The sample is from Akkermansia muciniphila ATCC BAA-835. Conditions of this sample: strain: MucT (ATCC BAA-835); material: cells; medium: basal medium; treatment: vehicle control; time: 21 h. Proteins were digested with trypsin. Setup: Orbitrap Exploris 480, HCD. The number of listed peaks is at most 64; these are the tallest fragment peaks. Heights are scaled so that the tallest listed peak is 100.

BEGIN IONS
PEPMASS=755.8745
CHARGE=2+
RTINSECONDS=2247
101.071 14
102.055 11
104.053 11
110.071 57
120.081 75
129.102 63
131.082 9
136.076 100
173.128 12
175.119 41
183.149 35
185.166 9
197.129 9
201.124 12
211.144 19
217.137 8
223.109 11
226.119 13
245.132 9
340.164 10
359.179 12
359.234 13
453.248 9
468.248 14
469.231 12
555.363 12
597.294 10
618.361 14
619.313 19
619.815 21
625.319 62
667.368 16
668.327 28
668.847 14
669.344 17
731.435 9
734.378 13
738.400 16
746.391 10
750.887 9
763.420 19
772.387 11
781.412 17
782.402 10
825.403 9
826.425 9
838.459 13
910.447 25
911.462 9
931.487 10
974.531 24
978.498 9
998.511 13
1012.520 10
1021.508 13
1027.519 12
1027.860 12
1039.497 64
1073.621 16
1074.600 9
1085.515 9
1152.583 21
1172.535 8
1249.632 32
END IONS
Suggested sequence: GGFPIEEIAEGTYK [confident]
Chemical formula: C69H103N15O23; Error: -0.4 ppm; Share of listed intensity explained: 43%; Bonds covered: 8 of 13; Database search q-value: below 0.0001; Species: Akkermansia muciniphila; Order not shown by the fragments: G1-F3, G11-K14
Peak identities: 468.248 y4; 597.294 y5; 668.327 y6; 781.412 y7; 910.447 y8; 1039.497 y9; 1152.583 y10; 1249.632 y11; 625.319 y11²⁺; 129.102 y1-H2O; 469.231 PIEE internal; 102.055 immonium E; 120.081 immonium F; 136.076 immonium Y